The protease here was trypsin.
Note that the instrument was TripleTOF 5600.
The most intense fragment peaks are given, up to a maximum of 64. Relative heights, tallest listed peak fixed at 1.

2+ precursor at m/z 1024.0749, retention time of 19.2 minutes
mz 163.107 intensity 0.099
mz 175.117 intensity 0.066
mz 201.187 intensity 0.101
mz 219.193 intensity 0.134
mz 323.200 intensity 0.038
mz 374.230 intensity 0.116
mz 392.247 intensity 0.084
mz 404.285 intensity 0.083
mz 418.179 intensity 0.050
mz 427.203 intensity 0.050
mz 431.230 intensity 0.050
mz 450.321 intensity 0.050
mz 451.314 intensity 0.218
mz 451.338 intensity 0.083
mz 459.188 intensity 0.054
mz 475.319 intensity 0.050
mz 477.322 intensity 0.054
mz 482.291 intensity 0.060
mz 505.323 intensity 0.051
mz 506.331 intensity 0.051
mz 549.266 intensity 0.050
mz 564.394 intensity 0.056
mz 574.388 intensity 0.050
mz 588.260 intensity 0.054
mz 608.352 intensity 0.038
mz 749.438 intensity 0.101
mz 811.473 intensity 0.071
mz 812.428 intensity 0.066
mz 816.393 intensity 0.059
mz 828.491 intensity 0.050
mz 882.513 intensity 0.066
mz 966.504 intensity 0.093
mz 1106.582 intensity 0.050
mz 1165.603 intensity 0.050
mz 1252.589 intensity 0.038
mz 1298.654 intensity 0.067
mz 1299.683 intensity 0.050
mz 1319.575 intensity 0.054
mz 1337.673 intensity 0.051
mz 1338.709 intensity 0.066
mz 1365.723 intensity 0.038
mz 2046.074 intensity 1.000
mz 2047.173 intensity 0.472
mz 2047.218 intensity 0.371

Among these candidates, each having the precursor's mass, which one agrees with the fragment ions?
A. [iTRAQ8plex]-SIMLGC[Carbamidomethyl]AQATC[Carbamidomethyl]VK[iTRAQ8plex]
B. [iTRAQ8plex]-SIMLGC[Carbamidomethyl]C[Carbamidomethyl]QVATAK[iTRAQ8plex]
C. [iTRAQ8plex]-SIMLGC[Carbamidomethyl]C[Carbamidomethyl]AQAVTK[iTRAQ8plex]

Candidate A.

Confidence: 99%
Annotation: [(451.314, "y1"), (749.438, "b4"), (966.504, "b6"), (392.247, "b1"), (811.473, "y4"), (1298.654, "y9"), (882.513, "y5"), (505.323, "b2"), (1337.673, "b10"), (1165.603, "b8")]